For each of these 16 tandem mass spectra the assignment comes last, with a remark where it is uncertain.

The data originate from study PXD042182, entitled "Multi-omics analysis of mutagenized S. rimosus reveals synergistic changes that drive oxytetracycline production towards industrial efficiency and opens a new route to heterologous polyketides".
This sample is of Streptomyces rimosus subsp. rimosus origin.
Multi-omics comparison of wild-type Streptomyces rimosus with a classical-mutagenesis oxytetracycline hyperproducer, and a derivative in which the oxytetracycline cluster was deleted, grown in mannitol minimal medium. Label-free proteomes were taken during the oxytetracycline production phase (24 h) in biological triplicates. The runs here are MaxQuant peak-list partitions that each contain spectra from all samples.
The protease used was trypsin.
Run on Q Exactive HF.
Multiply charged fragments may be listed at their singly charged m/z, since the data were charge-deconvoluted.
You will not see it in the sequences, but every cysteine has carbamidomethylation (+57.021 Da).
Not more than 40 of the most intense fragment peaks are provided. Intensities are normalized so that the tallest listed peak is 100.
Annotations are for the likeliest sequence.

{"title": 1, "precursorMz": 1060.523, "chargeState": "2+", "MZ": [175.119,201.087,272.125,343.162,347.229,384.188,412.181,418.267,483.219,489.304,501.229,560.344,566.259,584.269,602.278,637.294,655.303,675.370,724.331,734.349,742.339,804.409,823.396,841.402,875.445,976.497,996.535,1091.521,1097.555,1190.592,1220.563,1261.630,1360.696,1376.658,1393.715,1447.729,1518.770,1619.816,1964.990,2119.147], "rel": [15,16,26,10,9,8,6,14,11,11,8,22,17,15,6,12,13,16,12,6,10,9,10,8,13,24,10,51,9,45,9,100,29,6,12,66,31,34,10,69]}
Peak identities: y3 at 347.229, y4 at 418.267, y5 at 489.304, y6 at 560.344, y7 at 675.370, y8 at 804.409, y9 at 875.445, y10 at 976.497, y11 at 1091.521, y12 at 1190.592, y13 at 1261.630, y14 at 1360.696, y15 at 1447.729, y16 at 1518.770, y17 at 1619.816, b2 at 201.087, b3 at 272.125, b4 at 343.162, b6 at 501.229, b7 at 602.278, b6-H2O at 483.219, b7-H2O at 584.269, b8-H2O at 655.303, b9-H2O at 742.339, b10-H2O at 841.402
Hits:
1. AEAAGTTASVAVDTAEDAAATVK 99%
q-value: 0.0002
Organism: Streptomyces rimosus
Neutral mass: 2119.031 Da
Stretches of unproven order: A1-E2, G5-T6, T21-K23

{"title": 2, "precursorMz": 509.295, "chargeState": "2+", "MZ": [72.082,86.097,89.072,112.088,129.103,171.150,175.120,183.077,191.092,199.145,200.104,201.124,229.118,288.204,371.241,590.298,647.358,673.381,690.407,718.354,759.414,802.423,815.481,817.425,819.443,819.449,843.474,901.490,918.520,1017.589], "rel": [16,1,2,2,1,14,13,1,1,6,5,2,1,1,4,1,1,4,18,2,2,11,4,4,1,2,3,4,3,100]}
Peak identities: y1 at 175.120, y3 at 371.241, y5 at 690.407, y6 at 819.449, y7 at 918.520, b2 at 199.145, b5 at 647.358, b7 at 843.474, y5-NH3 at 673.381, y6-NH3 at 802.423, y7-NH3 at 901.490, a2 at 171.150, a7 at 815.481, parent at 1017.589, int. VE-CO at 201.124, int. VE at 229.118, Imm-V at 72.082, Imm-R-NH3 at 112.088
Hits:
1. VVEYRPVR 99%
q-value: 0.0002
Organism: Streptomyces rimosus
Neutral mass: 1016.575 Da
Stretches of unproven order: Y4-R5, P6-V7

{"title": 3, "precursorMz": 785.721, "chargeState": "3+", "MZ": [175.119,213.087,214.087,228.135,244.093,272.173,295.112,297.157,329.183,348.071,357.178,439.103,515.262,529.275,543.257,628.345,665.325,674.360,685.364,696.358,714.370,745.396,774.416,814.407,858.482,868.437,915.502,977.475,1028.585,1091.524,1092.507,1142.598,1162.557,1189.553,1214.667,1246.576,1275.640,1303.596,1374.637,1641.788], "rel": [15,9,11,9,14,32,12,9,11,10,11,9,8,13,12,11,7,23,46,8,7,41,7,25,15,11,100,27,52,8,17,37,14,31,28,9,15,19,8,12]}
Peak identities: y1 at 175.119, y2 at 272.173, y4 at 529.275, y5 at 628.345, y6 at 685.364, y7 at 814.407, y8 at 977.475, y9 at 1092.507, y10 at 1189.553, y11 at 1246.576, y12 at 1303.596, y13 at 1374.637, y16 at 1641.788, b7 at 714.370, b9 at 868.437, y21-NH3++ at 1091.524, b7-H2O at 696.358, int. VQE at 357.178
Hits:
1. VGLEDVTPGLAGGPDYEGVQEPR 99%
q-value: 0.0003
Organism: Streptomyces rimosus
Neutral mass: 2354.141 Da
Stretches of unproven order: V1-T7, P8-G9, Q20-E21

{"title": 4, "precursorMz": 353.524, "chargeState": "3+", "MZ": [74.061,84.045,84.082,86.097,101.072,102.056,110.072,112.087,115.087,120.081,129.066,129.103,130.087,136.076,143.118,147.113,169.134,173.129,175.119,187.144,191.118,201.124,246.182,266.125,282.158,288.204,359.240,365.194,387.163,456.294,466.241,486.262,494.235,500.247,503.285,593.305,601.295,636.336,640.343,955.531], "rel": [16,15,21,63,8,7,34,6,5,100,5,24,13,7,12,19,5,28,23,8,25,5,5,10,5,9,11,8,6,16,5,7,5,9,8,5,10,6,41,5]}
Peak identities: y1 at 147.113, y1++ at 74.061, y4 at 503.285, y5 at 640.343, y1-H2O at 129.103, y1-NH3 at 130.087, y4-NH3 at 486.262, a2 at 191.118, int. TV-CO at 173.129, int. TV at 201.124, int. HQ at 266.125, int. VHQ at 365.194, int. TVHQ at 466.241, int. HQVE at 494.235, Imm-E-H2O at 84.045, Imm-K-NH3 at 84.082, Imm-Q at 101.072, Imm-E at 102.056, Imm-H at 110.072, Imm-F at 120.081
Hits:
1. AFTVHQVEK 90%
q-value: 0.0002
Organism: Streptomyces rimosus
Neutral mass: 1057.550 Da
Stretches of unproven order: A1-V4, Q6-E8

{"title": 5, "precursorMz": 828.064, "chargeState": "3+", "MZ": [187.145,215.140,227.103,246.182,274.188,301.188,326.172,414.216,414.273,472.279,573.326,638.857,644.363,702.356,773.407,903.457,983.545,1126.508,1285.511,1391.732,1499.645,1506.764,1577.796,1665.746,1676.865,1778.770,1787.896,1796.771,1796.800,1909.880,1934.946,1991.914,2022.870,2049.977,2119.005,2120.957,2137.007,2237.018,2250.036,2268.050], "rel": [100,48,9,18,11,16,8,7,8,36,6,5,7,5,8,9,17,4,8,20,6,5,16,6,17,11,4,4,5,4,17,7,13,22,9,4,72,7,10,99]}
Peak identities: y2 at 246.182, y4 at 472.279, y5 at 573.326, y6 at 644.363, y7 at 773.407, y9 at 983.545, y11++ at 638.857, y12 at 1391.732, y13 at 1506.764, y14 at 1577.796, y15 at 1676.865, y16++ at 903.457, y17 at 1934.946, y18 at 2049.977, y19 at 2137.007, y20 at 2268.050, b2 at 215.140, b13 at 1499.645, b17 at 1909.880, b20 at 2237.018, y16-H2O at 1787.896, y19-H2O at 2119.005, y20-H2O at 2250.036, a2 at 187.145, int. PE at 227.103, int. PEV at 326.172
Hits:
1. TLMSDEEVADDRHPIEATPEVK 99%
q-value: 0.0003
Organism: Streptomyces rimosus
Neutral mass: 2481.170 Da
Stretches of unproven order: T1-L2, R12-H13, P14-I15, P19-E20, V21-K22

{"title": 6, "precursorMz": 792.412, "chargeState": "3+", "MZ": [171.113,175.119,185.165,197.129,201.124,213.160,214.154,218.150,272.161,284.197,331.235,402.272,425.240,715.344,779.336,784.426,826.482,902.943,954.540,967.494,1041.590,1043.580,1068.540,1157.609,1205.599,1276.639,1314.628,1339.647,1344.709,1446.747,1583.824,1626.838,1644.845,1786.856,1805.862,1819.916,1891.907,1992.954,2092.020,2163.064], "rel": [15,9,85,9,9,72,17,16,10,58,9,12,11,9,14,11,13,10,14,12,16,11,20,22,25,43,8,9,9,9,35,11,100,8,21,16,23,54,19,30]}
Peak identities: y2 at 218.150, y3 at 331.235, y4 at 402.272, y9 at 967.494, y10 at 1068.540, y11 at 1205.599, y12 at 1276.639, y14 at 1446.747, y16 at 1644.845, y17++ at 902.943, y18 at 1891.907, y19 at 1992.954, y20 at 2092.020, y21 at 2163.064, b2 at 213.160, b3 at 284.197, y2-NH3 at 201.124, y16-H2O at 1626.838, y17-H2O at 1786.856, a2 at 185.165, int. VA at 171.113, int. AVT at 272.161
Hits:
1. IVAVTSCPTGIAHTYMAAEALAK 99%
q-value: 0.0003
Organism: Streptomyces rimosus
Neutral mass: 2374.214 Da
Stretches of unproven order: I1-V2, P8-T9, G10-I11, Y15-E19, A22-K23

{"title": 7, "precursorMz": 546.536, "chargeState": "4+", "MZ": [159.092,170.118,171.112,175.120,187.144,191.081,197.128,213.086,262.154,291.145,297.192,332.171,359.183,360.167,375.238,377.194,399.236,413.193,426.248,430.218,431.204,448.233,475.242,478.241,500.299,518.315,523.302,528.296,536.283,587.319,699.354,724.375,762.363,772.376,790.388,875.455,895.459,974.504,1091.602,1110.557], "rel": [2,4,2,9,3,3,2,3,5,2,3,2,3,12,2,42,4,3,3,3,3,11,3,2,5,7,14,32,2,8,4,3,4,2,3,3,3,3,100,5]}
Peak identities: y1 at 175.120, y2 at 262.154, y3 at 375.238, y5 at 587.319, y6 at 724.375, y10 at 1110.557, b4 at 475.242, b7 at 790.388, b9 at 974.504, b7-H2O at 772.376
Hits:
1. RGFNIDSLAVGVTEHPDISR 90%
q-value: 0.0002
Organism: Streptomyces rimosus
Neutral mass: 2182.115 Da
Stretches of unproven order: R1-N4, I5-S7, L8-A9, G11-E14, P16-D17

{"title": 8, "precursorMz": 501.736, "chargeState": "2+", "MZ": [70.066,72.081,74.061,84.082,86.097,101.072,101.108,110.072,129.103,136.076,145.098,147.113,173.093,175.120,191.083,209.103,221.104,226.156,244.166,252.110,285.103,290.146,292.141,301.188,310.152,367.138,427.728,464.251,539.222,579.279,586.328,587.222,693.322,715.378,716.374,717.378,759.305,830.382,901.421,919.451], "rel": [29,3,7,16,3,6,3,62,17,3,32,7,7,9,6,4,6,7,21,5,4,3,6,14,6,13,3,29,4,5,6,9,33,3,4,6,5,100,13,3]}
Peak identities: y1 at 147.113, y2 at 244.166, y3 at 301.188, y4 at 464.251, y5 at 579.279, y5++ at 290.146, y6 at 693.322, y7 at 830.382, y8 at 901.421, b2 at 173.093, b3 at 310.152, b5 at 539.222, b7 at 759.305, y1-H2O at 129.103, y2-H2O at 226.156, b3-H2O at 292.141, a1 at 74.061, a2 at 145.098, int. AH at 209.103, int. HN at 252.110, int. HND at 367.138, Imm-P at 70.066, Imm-K-NH3 at 84.082, Imm-K at 101.108, Imm-H at 110.072, Imm-Y at 136.076
Hits:
1. TAHNDYGPK 99%
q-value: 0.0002
Organism: Streptomyces rimosus
Neutral mass: 1001.457 Da
Stretches of unproven order: none

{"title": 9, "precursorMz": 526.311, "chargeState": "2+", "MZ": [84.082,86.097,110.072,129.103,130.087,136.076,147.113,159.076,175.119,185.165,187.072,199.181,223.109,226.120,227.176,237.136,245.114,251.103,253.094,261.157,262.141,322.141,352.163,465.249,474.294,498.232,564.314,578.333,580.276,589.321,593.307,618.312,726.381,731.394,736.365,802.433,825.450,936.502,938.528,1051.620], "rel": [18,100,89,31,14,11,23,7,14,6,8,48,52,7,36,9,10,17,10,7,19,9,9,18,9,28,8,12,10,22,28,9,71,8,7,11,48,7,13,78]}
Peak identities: y1 at 147.113, y2 at 262.141, y4 at 474.294, y5 at 589.321, y6 at 726.381, y7 at 825.450, y8 at 938.528, b2 at 227.176, b5 at 578.333, y1-H2O at 129.103, y1-NH3 at 130.087, y2-NH3 at 245.114, a2 at 199.181, parent at 1051.620, int. VH at 237.136, int. HD at 253.094, int. VHD at 352.163, int. LVHD at 465.249, Imm-K-NH3 at 84.082, Imm-L/I at 86.097, Imm-H at 110.072
Hits:
1. LLVHDLVDK 99%
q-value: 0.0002
Organism: Streptomyces rimosus
Neutral mass: 1050.607 Da
Stretches of unproven order: L6-V7

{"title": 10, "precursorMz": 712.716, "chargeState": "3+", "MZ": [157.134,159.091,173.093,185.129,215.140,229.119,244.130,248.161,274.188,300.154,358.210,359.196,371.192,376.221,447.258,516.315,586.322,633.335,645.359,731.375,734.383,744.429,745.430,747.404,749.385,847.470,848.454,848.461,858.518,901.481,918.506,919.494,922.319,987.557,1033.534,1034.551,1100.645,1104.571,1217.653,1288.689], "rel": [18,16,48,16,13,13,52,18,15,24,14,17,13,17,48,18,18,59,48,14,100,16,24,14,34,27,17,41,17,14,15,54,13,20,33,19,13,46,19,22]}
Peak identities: y2 at 248.161, y3 at 376.221, y4 at 447.258, y5 at 633.335, y6 at 734.383, y7 at 847.470, y8 at 918.506, y9 at 1033.534, y10 at 1104.571, y11 at 1217.653, y12 at 1288.689, b2 at 173.093, b3 at 244.130, b7 at 586.322, b8 at 749.385, b9 at 848.454, b10 at 919.494, y3-H2O at 358.210, y3-NH3 at 359.196, b8-H2O at 731.375, b10-H2O at 901.481, int. AI-CO at 157.134, int. AI at 185.129, int. IT at 215.140, int. LAD at 300.154, int. ALAD at 371.192, Imm-W at 159.091
Hits:
1. TAAITGAYVALADAITWAQTK 99%
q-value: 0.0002
Organism: Streptomyces rimosus
Neutral mass: 2135.126 Da
Stretches of unproven order: T1-A2, I4-A7, T20-K21

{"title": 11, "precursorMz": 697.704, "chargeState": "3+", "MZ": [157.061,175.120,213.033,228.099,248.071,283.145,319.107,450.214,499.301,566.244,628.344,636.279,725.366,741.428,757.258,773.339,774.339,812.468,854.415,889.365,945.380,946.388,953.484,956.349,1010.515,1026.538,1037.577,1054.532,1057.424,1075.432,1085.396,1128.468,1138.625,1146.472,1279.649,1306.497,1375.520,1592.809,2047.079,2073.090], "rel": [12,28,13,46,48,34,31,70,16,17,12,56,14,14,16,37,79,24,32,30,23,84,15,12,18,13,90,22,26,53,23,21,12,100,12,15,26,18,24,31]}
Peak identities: y1 at 175.120, y5 at 499.301, y6 at 628.344, y7 at 741.428, y8 at 812.468, y10 at 1037.577, y11 at 1138.625, b6 at 725.366, b7 at 854.415, b8 at 953.484, b9 at 1054.532, b11 at 1279.649, b14 at 1592.809, a9 at 1026.538
Hits:
1. RRGEPEEVTPQALEAGPVR 99%
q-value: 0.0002
Organism: Streptomyces rimosus
Neutral mass: 2090.090 Da
Stretches of unproven order: R1-E6, P10-Q11, A15-V18

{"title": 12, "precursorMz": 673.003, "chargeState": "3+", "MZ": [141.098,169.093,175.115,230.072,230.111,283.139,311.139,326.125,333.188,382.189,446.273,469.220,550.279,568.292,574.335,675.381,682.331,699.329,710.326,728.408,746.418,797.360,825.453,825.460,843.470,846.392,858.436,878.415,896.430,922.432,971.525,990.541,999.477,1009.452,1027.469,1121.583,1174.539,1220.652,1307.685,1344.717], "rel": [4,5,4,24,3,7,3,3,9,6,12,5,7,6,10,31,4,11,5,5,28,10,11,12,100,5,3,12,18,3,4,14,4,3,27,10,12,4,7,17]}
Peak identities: y3 at 333.188, y4 at 446.273, y5 at 574.335, y6 at 675.381, y7 at 746.418, y8 at 843.470, y9 at 990.541, y10 at 1121.583, y11 at 1220.652, y12 at 1307.685, b6 at 710.326, b7 at 797.360, b8 at 896.430, b9 at 1027.469, b10 at 1174.539, y7-H2O at 728.408, y8-H2O at 825.460, b3-H2O at 311.139, b8-H2O at 878.415, b9-H2O at 1009.452, a6 at 682.331, a9 at 999.477, int. PFH at 382.189, int. PFHS at 469.220, int. PFHSV at 568.292, int. PFHSVM at 699.329
Hits:
1. DNVPFHSVMFPATQLGTR 99%
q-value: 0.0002
Organism: Streptomyces rimosus
Neutral mass: 2015.987 Da
Stretches of unproven order: D1-H6, G16-R18

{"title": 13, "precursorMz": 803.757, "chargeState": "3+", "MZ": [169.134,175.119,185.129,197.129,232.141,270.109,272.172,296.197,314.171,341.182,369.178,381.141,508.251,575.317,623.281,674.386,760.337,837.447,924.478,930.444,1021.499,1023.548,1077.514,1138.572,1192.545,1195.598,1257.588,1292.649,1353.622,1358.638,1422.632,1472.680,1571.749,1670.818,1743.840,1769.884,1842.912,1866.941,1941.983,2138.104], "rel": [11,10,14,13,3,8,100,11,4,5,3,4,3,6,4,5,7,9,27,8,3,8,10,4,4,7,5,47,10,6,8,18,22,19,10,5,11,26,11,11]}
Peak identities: y1 at 175.119, y2 at 272.172, y16 at 1743.840, y17 at 1842.912, y18 at 1941.983, b21 at 2138.104, int. PVV at 296.197
Hits:
1. TGLPVVVNTSLNTAGRPMVDDPR 60%
2. anything else 40%
Neutral mass: 2408.249 Da

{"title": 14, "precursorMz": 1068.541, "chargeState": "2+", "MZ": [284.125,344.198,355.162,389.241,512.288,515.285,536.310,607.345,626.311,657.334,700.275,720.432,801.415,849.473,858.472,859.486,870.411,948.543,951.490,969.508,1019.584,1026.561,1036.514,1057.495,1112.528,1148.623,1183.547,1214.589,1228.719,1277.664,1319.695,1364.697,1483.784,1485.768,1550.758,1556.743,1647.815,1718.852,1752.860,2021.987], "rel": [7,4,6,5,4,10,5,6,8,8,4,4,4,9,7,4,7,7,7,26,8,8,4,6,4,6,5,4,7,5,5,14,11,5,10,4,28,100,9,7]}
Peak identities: y6 at 657.334, y10 at 1057.495, y14 at 1556.743, y16 at 1752.860
Hits:
1. IAAQPVAEWIGVEDPQGEAR 90%
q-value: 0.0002
Organism: Streptomyces rimosus
Neutral mass: 2135.067 Da
Stretches of unproven order: I1-Q4, P5-V6, A7-I10, G11-D14, P15-R20

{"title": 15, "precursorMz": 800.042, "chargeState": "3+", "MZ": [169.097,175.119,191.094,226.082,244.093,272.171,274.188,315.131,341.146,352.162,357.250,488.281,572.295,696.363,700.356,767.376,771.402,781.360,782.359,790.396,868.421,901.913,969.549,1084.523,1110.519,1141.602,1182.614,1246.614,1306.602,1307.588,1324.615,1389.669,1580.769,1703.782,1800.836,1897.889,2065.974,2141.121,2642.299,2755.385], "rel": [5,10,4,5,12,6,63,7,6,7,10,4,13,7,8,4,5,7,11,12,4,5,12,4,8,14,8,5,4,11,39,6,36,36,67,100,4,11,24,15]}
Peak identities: y1 at 175.119, y6 at 700.356, y10 at 1084.523, y13 at 1389.669, y16 at 1703.782, y17 at 1800.836, y18 at 1897.889, y20 at 2065.974, b3-H2O at 244.093, b4-H2O at 315.131, int. AP at 169.097
Hits:
1. SSSAPAPPPGCPAHAQNAGGPWQR 90%
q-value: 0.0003
Organism: Streptomyces rimosus
Neutral mass: 2397.104 Da
Stretches of unproven order: S1-A4, P5-A6, P9-C11, P12-H14, A15-A18, G19-Q23

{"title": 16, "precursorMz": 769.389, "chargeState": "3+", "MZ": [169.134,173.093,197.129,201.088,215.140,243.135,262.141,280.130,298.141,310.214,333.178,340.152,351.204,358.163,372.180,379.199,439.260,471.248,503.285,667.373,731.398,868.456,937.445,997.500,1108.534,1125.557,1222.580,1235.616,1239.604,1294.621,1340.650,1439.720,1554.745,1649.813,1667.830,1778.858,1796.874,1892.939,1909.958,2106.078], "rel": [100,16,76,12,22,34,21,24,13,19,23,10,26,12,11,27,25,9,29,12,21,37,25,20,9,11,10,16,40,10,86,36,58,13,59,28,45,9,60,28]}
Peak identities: y2 at 262.141, y3 at 333.178, y5 at 503.285, y7 at 731.398, y8 at 868.456, y9 at 997.500, y10 at 1125.557, y11 at 1239.604, y12 at 1340.650, y13 at 1439.720, y14 at 1554.745, y15 at 1667.830, y16 at 1796.874, y17 at 1909.958, y19 at 2106.078, b2 at 201.088, b3 at 298.141, y10-NH3 at 1108.534, y11-NH3 at 1222.580, y15-H2O at 1649.813, y16-H2O at 1778.858, y17-NH3 at 1892.939, b3-H2O at 280.130, b4-H2O at 379.199, a2 at 173.093, int. PV-CO at 169.134, int. PV at 197.129, int. IE-CO at 215.140, int. IE at 243.135, int. PVI at 310.214, int. ELD-H2O at 340.152, int. ELD at 358.163, int. PVIE at 439.260, int. IELD at 471.248, int. PVIELD at 667.373
Hits:
1. EAPVIELDVTNQEHLDGLADK 99%
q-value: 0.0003
Organism: Streptomyces rimosus
Neutral mass: 2305.145 Da
Stretches of unproven order: E1-A2, L15-D16, G17-L18, D20-K21